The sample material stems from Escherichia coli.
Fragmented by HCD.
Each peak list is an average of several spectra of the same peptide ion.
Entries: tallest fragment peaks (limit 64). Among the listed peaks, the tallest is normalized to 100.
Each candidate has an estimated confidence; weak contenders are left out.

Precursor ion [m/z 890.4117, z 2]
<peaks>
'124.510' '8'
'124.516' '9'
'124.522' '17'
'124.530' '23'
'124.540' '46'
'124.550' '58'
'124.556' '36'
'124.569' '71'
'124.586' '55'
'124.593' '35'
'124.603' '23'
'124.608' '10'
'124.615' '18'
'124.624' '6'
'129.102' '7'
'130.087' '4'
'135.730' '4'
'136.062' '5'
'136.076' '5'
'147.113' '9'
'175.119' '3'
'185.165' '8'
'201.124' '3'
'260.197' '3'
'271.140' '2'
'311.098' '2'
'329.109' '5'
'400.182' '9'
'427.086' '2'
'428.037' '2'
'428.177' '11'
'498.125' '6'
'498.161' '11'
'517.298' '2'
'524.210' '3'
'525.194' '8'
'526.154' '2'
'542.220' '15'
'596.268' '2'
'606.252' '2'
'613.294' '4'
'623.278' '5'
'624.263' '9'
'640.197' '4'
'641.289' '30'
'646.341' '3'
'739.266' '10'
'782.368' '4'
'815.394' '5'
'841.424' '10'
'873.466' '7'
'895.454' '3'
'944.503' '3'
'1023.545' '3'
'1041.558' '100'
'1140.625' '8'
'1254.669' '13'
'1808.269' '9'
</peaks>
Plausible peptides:
1) S(+79.97)DSGVNVPAGGIEQELK (leaning, 80%)
2) SDS(+79.97)GVNVPAGGIEQELK (doubtful, 20%)
The peaks do not settle the modification site.
Species: Escherichia coli
Annotated peaks, assuming the first:
| m/z | ion |
|---|---|
| 147.113 | y1 |
| 260.197 | y2 |
| 517.298 | y4 |
| 646.341 | y5 |
| 873.466 | y8 |
| 944.503 | y9 |
| 1041.558 | y10 |
| 1140.625 | y11 |
| 1254.669 | y12 |
| 427.086 | b4 |
| 526.154 | b5 |
| 640.197 | b6 |
| 739.266 | b7 |
| 129.102 | y1-H2O |
| 130.087 | y1-NH3 |
| 1023.545 | y10-H2O |
| 329.109 | b4-H3PO4 |
| 428.177 | b5-H3PO4 |
| 542.220 | b6-H3PO4 |
| 641.289 | b7-H3PO4 |
| 498.161 | a5 |
| 841.424 | prec-H3PO4²⁺ |
| 271.140 | internal-GVN |